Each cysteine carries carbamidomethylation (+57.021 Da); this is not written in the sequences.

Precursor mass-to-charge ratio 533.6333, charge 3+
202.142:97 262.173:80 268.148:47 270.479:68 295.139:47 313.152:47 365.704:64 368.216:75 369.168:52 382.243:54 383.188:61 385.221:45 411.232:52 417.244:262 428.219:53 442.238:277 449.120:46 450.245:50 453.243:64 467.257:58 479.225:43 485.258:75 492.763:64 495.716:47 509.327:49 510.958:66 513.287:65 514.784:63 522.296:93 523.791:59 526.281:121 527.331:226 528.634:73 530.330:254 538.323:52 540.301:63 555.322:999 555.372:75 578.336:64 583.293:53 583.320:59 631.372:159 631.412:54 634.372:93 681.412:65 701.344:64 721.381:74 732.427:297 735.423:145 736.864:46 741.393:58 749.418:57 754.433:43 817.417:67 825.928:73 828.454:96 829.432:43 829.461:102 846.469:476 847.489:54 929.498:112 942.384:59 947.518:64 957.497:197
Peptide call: RVEGLPTNTTLLER
Posterior probability: 0.99
PTMs: none
Intensity explained: 59%
Cleavages seen: 9 of 13
Protein match: NAD-specific glutamate dehydrogenase GdhZ (gdhZ, A0A0H3C571)
Organism: Caulobacter vibrioides
Neutral mass: 1597.878 Da
Matched peaks:
y3 417.244
y4 530.330
y5 631.372
y6 732.427
y7 846.469
y8 947.518
b3 385.221
b4 442.238
b5 555.322
y7-H2O 828.454
y7-NH3 829.432
y8-H2O 929.498
b6-H2O 634.372
b7-H2O 735.423
b7-H2O++ 368.216
b10-H2O++ 526.281
b11-NH3++ 583.320
a5 527.331
int. PTN-H2O 295.139
int. PTN 313.152
y7-H2O isotope 829.461

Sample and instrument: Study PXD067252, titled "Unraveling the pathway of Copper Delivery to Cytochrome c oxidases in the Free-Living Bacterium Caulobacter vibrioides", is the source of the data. This sample is of Caulobacter vibrioides NA1000 origin. Sample conditions: strain: NA1000; material: whole cells. The enzyme used for digestion was trypsin. Spectrometer: timsTOF Pro.